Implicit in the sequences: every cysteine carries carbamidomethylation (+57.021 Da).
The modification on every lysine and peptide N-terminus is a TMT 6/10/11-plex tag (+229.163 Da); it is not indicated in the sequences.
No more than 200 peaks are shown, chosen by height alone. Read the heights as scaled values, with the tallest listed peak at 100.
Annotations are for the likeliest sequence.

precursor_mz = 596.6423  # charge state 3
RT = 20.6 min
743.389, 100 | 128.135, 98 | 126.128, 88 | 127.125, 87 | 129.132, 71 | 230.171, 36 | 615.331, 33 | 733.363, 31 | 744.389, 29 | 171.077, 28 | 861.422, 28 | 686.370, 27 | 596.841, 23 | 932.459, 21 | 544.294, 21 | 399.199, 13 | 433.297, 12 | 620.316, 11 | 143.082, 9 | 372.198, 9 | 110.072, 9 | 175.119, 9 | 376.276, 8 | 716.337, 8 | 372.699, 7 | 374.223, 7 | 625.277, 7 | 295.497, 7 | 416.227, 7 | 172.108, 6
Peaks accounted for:
175.119,y1 +R
416.227,y4 +P(+15.99)GA
620.316,y6 +GF
733.363,y7 +P(+15.99)
861.422,y9 +GA
932.459,y10 +A
374.223,b2 +GS
544.294,b4 +P(+15.99)G
615.331,b5 +A
686.370,b6 +A
743.389,b7 +G
399.199,y4-NH3
716.337,y7-NH3
143.082,internal AA
171.077,internal P(+15.99)G
230.171,intact tag
126.128,reporter ion
127.125,reporter ion
128.135,reporter ion
129.132,reporter ion
744.389,b7 iso1
Proposed peptides:
1. GSP(+15.99)GAAGIAGAP(+15.99)GFP(+15.99)GAR | 75%
2. something unlisted | 25%

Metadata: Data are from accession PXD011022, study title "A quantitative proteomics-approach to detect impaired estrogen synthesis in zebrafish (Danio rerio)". Sample from Danio rerio. Recorded for this sample: material: liver; time: 21 days exposure. Proteins were proteolysed with trypsin. Instrument of acquisition: Q Exactive.